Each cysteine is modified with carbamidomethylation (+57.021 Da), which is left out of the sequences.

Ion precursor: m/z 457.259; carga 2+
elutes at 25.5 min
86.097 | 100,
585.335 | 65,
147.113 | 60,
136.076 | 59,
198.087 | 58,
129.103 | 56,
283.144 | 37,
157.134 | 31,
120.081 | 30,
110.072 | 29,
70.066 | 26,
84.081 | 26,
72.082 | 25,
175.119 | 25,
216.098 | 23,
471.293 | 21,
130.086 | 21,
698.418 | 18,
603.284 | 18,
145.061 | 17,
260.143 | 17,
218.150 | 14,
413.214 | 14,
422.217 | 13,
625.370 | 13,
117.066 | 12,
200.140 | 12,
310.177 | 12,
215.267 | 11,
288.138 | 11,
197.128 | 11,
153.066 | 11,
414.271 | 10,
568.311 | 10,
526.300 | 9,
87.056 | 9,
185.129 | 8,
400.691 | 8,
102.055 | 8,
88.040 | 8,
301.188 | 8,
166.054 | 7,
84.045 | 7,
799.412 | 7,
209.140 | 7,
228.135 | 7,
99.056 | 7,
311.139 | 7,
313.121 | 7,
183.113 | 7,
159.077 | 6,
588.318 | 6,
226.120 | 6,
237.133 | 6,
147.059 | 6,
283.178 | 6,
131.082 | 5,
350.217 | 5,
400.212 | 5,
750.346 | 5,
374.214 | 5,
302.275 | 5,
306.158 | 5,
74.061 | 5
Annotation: P immonium = 70.066, V immonium = 72.082, K-17 immonium = 84.081, L/I immonium = 86.097, N immonium = 87.056, a2 = 117.066, y1-18 = 129.103, y1-17 = 130.086, SA-28 internal = 131.082, b2 = 145.061, y1 = 147.113, AI-28 internal = 157.134, SA internal = 159.077, AI internal = 185.129, PV internal = 197.128, b3-18 = 198.087, y2-18 = 200.140, b3 = 216.098, y2 = 218.150, IN internal = 228.135, y4 = 414.271, y5 = 471.293, y6-17 = 568.311, y6 = 585.335, y7 = 698.418
Proposed sequence: GSAINGPVAK 99%
Modified residues: none; Elemental formula: C39H68N12O13; Monoisotopic mass: 912.5029 Da; Bonds covered: 7 of 9; From protein: 60S ribosomal protein L23 (Esi_0174_0048, D8LGN4); Position in protein: 114-123; Taxon: Ectocarpus siliculosus

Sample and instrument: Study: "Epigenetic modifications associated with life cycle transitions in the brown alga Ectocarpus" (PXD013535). The sample originates from Ectocarpus siliculosus. The study surveys histone post-translational modifications in the brown alga Ectocarpus by mass spectrometry of gel-purified histones. It combines this census with ChIP-seq and RNA-seq of sporophyte and gametophyte generations to relate histone marks to generation-biased gene expression. The deposited runs are identification runs. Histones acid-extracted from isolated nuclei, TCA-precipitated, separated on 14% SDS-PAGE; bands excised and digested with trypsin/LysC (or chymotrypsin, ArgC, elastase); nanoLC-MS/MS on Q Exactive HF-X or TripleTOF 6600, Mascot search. The sample: strain: Ec32; material: histones from isolated nuclei; extract: acid-extracted histones, SDS-PAGE gel band, protease digest. Cleavage enzyme: trypsin. Spectra were acquired by HCD fragmentation; the instrument was Q Exactive HF-X.